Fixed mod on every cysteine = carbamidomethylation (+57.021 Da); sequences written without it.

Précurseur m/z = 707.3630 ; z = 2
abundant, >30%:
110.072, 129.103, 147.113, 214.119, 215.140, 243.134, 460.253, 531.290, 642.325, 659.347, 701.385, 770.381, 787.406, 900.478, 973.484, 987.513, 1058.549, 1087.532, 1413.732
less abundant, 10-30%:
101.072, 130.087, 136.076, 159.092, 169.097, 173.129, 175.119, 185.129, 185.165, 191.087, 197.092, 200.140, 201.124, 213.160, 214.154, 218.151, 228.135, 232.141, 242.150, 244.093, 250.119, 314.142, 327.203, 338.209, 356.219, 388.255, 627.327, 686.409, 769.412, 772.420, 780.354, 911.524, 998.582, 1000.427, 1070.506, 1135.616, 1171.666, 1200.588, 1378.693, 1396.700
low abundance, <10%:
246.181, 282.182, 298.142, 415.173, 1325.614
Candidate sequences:
* VNLNWQQAGGQAK (prob. 99%)
Molecular formula: C61H96N20O19; Precursor mass error: -3.3 ppm; Backbone bonds with an ion: 9 of 12; Source protein: General stress protein 16U (yceD13, A0ABY3ZC55); Protein's organism: Streptomyces rimosus; Measured neutral mass: 1412.711 Da; Residues the ladder does not order: V1-N2, G9-Q11
Fragment assignments:
- immonium Q, 101.07
- y1-H2O, 129.10
- y1-NH3, 130.09
- y1, 147.11
- immonium W, 159.09
- b2-NH3, 197.09
- y2-H2O, 200.14
- y2-NH3, 201.12
- b2, 214.12
- y2, 218.15
- b3, 327.20
- y5, 460.25
- y6, 531.29
- b5, 627.33
- y7-NH3, 642.33
- y7, 659.35
- y8-NH3, 770.38
- y8, 787.41
- y9, 973.48
- y10-NH3, 1070.51
- y10, 1087.53
- precursor, 1413.73

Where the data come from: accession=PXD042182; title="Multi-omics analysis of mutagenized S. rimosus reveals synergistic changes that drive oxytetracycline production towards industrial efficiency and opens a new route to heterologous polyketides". Taxonomy: Streptomyces rimosus subsp. rimosus. Sample conditions: material: cells. The sample was digested using trypsin. The mass spectrometer used for acquisition was Q Exactive HF. Fragments with a clear isotope pattern were recalculated as singly charged ions.